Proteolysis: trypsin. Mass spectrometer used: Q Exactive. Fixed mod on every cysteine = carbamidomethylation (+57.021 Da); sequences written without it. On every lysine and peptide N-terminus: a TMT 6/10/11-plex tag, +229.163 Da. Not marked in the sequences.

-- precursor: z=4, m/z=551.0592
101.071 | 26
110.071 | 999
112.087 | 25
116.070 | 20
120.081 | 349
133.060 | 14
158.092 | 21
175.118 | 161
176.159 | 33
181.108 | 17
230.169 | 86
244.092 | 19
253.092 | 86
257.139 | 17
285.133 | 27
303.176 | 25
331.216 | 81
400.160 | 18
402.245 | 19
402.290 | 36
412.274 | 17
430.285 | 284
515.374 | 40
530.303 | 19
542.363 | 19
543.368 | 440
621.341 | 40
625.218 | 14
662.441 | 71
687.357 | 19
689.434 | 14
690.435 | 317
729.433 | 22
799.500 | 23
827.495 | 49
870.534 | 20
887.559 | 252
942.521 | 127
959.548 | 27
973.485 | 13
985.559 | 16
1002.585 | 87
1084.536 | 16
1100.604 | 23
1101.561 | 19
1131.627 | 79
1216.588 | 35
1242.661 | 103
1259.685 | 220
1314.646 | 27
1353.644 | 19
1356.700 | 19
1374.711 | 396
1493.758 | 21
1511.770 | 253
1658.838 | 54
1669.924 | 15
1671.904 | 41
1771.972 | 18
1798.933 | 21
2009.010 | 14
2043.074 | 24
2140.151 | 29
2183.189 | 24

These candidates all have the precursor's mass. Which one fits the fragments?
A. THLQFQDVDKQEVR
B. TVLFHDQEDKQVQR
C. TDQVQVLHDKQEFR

Choice B (TVLFHDQEDKQVQR). Matches (b and y ions) = 2 for A, 19 for B and 2 for C.

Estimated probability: 99%
Interpreted peaks:
immonium Q 101.071
immonium H 110.071
immonium R-17 112.087
immonium F 120.081
y1-17 158.092
y1 175.118
tag ion 230.169
internal DQ 244.092
internal HD 253.092
y4-17^2 257.139
internal FH 285.133
y2 303.176
b1 331.216
internal FHD 400.160
y3 402.245
a2 402.290
b2-18 412.274
b2 430.285
a3 515.374
y4 530.303
b3 543.368
y8-18^2 621.341
a4 662.441
b4 690.435
a5 799.500
b5 827.495
y5-17 870.534
y5 887.559
b6 942.521
y6-17 985.559
y6 1002.585
y7 1131.627
y8-17 1242.661
y8 1259.685
b9 1314.646
y9-18 1356.700
y9 1374.711
y10-18 1493.758
y10 1511.770
y11 1658.838
b10 1671.904